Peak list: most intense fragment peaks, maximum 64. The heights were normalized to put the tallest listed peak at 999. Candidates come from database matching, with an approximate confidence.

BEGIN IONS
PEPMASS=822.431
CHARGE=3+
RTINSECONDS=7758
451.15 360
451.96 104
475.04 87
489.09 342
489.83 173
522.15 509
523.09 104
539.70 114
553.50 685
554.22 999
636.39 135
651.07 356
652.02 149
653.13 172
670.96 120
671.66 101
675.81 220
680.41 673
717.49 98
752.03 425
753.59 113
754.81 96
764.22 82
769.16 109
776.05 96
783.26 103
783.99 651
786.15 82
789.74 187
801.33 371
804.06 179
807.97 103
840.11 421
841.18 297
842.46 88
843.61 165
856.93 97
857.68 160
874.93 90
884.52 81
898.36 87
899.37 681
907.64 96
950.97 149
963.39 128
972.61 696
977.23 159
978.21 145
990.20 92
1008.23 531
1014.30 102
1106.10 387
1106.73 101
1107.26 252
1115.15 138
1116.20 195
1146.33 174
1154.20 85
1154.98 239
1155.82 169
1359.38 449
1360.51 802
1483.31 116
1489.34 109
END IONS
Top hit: [TMTpro]-TVTYAHEPFTDFTEAK[TMTpro]
Assignment confidence: 0.99
Modifications: a TMTpro tag on the N-terminus and a TMTpro tag on K16
Monoisotopic mass: 2464.2771 Da
Matched intensity: 54%
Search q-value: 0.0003
Observed mass: 2464.271 Da
Order not fixed by the main ion series: T1-Y4, P8-F9
Identified fragments: y1 = 451.15 | y1 isotope = 451.96 | b6^2+ = 489.09 | y2 = 522.15 | y2 isotope = 523.09 | b7^2+ = 553.50 | y3 = 651.07 | y3 isotope = 652.02 | b9^2+ = 675.81 | y9^2+ = 680.41 | y4 = 752.03 | b4 = 769.16 | b11^2+ = 783.99 | b5 = 840.11 | y5 = 899.37 | b13^2+ = 907.64 | b14-18^2+ = 963.39 | b14^2+ = 972.61 | b6 = 977.23 | b15^2+ = 1008.23 | y6 = 1014.30 | b7 = 1106.10 | y7 = 1115.15 | y9 = 1359.38

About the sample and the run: The biological source of the sample is Bacillus phage SPO1. Conditions of this sample: material: phage-infected cell lysate; extract: soluble protein after heat treatment (PISA); multiplexed conditions: buffer control, 3′3′-cGAMP 200 µM, 3′3′-cGG 200 µM; heat gradient 48–58 °C. Proteolytic enzyme: trypsin. Note that the data were acquired on Orbitrap Eclipse with CID fragmentation. Fragments were measured at unit resolution, so match them within 0.5 m/z.